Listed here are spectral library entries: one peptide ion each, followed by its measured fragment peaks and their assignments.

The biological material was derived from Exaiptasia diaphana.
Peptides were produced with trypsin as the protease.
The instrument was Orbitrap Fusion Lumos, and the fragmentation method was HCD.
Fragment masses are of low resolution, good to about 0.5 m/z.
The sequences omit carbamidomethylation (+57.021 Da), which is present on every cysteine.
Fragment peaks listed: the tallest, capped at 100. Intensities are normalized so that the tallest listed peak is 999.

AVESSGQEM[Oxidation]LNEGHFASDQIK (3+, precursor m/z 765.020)
127.10 270
129.14 272
130.06 114
136.07 104
143.08 999 = a2
144.11 126
147.02 207 = y1
171.07 593 = b2
175.08 104
186.04 114
199.08 119
201.08 102
240.08 103
242.09 95 = y2-18
244.08 103
258.05 221
260.13 96 = y2
270.11 175
300.09 138 = b3
357.08 145
371.17 121 = y3-17
388.16 177 = y3
393.16 116
421.19 141
498.83 97
501.45 95
503.25 125 = y4
506.44 100
534.19 101
543.12 169
590.18 171 = y5
601.19 100
623.32 109 = y11^2+
625.32 96
630.27 105
636.47 152
648.17 104
658.15 100
661.27 159 = y6
662.23 110
679.95 107 = y12^2+
702.30 106
712.39 137
719.13 97
721.44 101
725.22 164
726.13 121
729.28 104
733.52 166
742.54 104
743.34 113 = b14^2+
744.21 104
745.22 94
747.45 135
749.40 100
753.46 182 = y13^2+
756.05 280
756.85 249
785.88 112
796.28 175
808.40 229 = y7
809.37 229
817.63 125
818.38 145
827.44 97
873.45 102
874.44 107
878.46 164
893.39 105
897.35 336
898.31 150
910.65 210
911.39 107
922.05 167
945.41 217 = y8
946.40 119 = y8 isotope
953.71 133
954.48 156
957.20 104
965.61 211
966.53 112
988.33 423 = y18-18^2+
989.39 192
996.38 390
997.51 417 = y18^2+
998.52 110
1002.36 254 = y9
1003.36 186 = y9 isotope
1021.54 108
1030.42 113 = b10-18
1044.43 97
1045.40 102
1053.49 224
1054.32 99
1062.12 153 = y19^2+
1062.96 106
1103.36 142
1109.42 145
1131.41 123 = y10
1245.38 198
Certainty: confident

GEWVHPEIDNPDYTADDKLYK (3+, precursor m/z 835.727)
120.03 303
129.13 865
130.11 390
136.06 999 = imm Y
141.02 232
143.09 394
147.06 443 = y1
159.03 878 = imm W
175.17 249
185.09 227
187.05 271 = b2
199.13 254
200.13 211
213.12 738
227.06 297
230.08 230
244.09 320
258.08 256
300.17 212
310.15 239 = y2
342.11 263
343.10 220
373.13 379 = b3
423.25 369 = y3
427.14 217
444.18 213
455.16 293
472.19 255 = b4
477.31 275 = y8^2+
551.25 268 = y4
559.17 218
569.21 273
581.27 395
609.27 863 = b5
610.26 269 = b5 isotope
644.14 221
649.24 223 = y5-17
656.09 300
665.02 748 = y11^2+
666.10 633
667.20 223
671.28 217
687.33 223
689.33 258
690.42 224
695.36 242 = b12^2+
706.28 379 = b6
707.21 256
754.36 257
779.29 334 = y13^2+
781.30 478 = y6
782.37 397
783.37 245
789.34 239
797.22 225
803.56 242
804.45 230
807.27 424
808.34 213
812.33 215
814.46 240
817.37 216
818.35 274
819.29 238
826.56 328
827.56 649 = b14^2+
852.36 749 = y7
853.36 460 = y7 isotope
877.34 223
897.09 292
898.14 211
920.29 214 = b16^2+
936.37 234 = y8-17
941.45 263
948.41 308 = b8
949.28 412 = y16^2+
950.18 262
953.38 817 = y8
954.37 588 = y8 isotope
960.39 222
991.35 226
1001.38 211
1007.33 278
1008.40 529
1009.41 272
1017.49 399 = y17^2+
1019.47 213
1063.36 489 = b9
1064.37 411 = b9 isotope
1098.42 212 = b19^2+ or y9-18
1099.40 210
1116.50 714 = y9
1117.47 439 = y9 isotope
1118.48 255
1123.31 237
1177.36 776 = b10
1178.42 630 = b10 isotope
1179.40 272
1215.53 241
1260.50 303
Certainty: confident

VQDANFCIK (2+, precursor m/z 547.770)
117.09 99
119.07 239
120.03 192 = imm F
129.08 260 = y1-18
130.05 95
136.06 144
143.04 74
147.06 146 = y1
158.01 52
159.05 77
173.05 70
175.07 158
185.12 79
186.08 74
187.00 69
195.01 142
196.05 61
199.14 79
200.06 62
201.07 55
204.14 53
211.12 120 = b2-17
212.08 100
213.01 91
215.08 58
217.13 70
227.10 60
228.08 145 = b2
230.10 566
231.07 194
242.10 56 = y2-18
244.12 151
245.09 63
258.08 57
260.15 79 = y2
298.12 57
301.12 65
326.16 59 = b3-17
343.17 153 = b3
344.20 53
360.13 94
361.10 58
368.96 66
391.30 52
417.28 71
420.15 95 = y3
431.25 55
448.12 78
473.28 95
474.20 55
480.30 56
483.20 55
484.34 59
486.10 62
487.96 131
489.19 169
490.04 100
494.14 53
499.01 60
503.02 60
507.25 55
508.22 78
517.36 60
525.39 62
529.41 52
530.28 121
531.17 52
538.34 74
539.22 67
567.10 62
568.18 55
576.23 61
579.24 51
587.23 154
588.22 236
589.26 70
591.14 55
609.18 57
646.25 74
653.40 61
681.20 67 = y5
703.31 60
734.51 52
750.33 278
751.28 563
752.31 291 = y6
753.29 104 = y6 isotope
761.21 59
823.26 116
824.24 67
863.39 247
864.36 999
865.35 322
866.35 89
867.31 440 = y7
868.31 219 = y7 isotope
883.30 54
975.39 83
978.27 130
979.28 87
Certainty: confident

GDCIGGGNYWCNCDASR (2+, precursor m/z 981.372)
126.10 60
129.05 72
133.03 300
159.05 45 = imm W
172.03 76
173.01 57
175.09 157 = y1
186.08 47
190.01 87
204.03 52
229.02 49
242.05 157
246.09 186
247.03 47
257.05 45
262.06 118 = y2
274.17 73
276.06 57
286.08 43
287.01 67
287.99 44
305.10 96 = a3
309.10 66
311.07 46
315.06 77
327.11 101
331.06 55
333.09 999 = y3 or b3
334.04 126
337.03 52
343.08 46
355.12 164
384.10 45
385.13 53
390.06 54
394.13 52
400.07 61
404.21 42
412.11 68
418.15 48 = a4
421.13 48
431.07 53 = y4-17
432.21 44
448.19 127 = y4
449.11 67
455.25 42
458.05 47
514.21 49
590.13 46 = y5-18
607.05 53
608.17 181 = y5
609.16 68 = y5 isotope
618.24 43
668.17 42
686.23 66
704.41 48
706.15 43
708.92 42
714.21 53 = b8-17
722.17 331 = y6
723.25 96 = y6 isotope
746.03 42
750.89 45
759.07 42
795.18 43
835.27 52
859.23 75
863.28 43
864.25 68 = y7-18
865.17 114 = y7-17
866.30 84
876.15 46 = b9-18
877.28 74 = b9-17
882.21 697 = y7
883.23 248 = y7 isotope
884.15 64
886.54 44
894.18 60 = b9
917.43 56
949.15 76
950.48 47
963.46 100
969.41 50
972.48 84 = prec-18^2+
1035.37 45
1051.20 89 = y8-17
1068.26 729 = y8
1069.27 362 = y8 isotope
1070.23 84
1231.30 234 = y9
1232.31 124 = y9 isotope
1345.34 44 = y10
1346.31 53
1402.33 63 = y11
1403.36 45 = y11 isotope
1436.60 51
1459.36 109 = y12
1460.41 82 = y12 isotope
1516.39 257 = y13
1517.44 157 = y13 isotope
Certainty: confident

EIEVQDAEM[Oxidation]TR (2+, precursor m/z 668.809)
129.07 617
130.06 287
138.03 162
143.11 243
147.08 261
159.02 149
175.02 658 = y1
183.03 248
197.10 412
201.12 248
215.10 908 = a2
216.05 232
225.02 418 = b2-18
226.04 159
229.14 181
230.08 167
240.08 152
242.12 146
243.14 475 = b2
244.08 337
257.99 198
272.12 156
276.04 204 = y2
288.13 291
326.07 157
354.10 482 = b3-18
355.04 152 = b3-18 isotope
358.94 211
372.14 438 = b3
373.18 205
407.17 152
416.19 157
423.09 189 = y3
424.43 254
425.23 317
440.10 149
444.16 162
454.21 166
470.29 179
488.13 148
513.36 162
518.90 165
522.17 151
523.26 167
526.02 172
534.93 153
536.31 150
538.35 146
540.17 151
552.12 257 = y4
556.25 162
559.23 195
560.13 146
561.74 154
578.95 202
595.40 163
602.26 194
604.11 188
605.09 158
616.05 190
620.13 156
622.19 153
623.22 563 = y5
624.24 169 = y5 isotope
627.38 153
628.34 189
636.33 194
637.32 176
640.31 170
641.36 223
646.36 192
647.31 274
650.25 157
651.23 293
659.50 403 = prec-18^2+
660.35 253
674.24 388
738.24 790 = y6
739.23 330 = y6 isotope
770.33 188
785.05 442
802.27 593
803.18 278
848.42 147
849.21 321
850.35 149
866.28 999 = y7
867.25 448 = y7 isotope
872.32 153
879.40 178
901.40 345
902.39 184
933.40 234
965.32 567 = y8
966.33 279 = y8 isotope
1030.33 432
1031.35 242
1093.35 151
1094.31 653 = y9
1095.37 315 = y9 isotope
Certainty: confident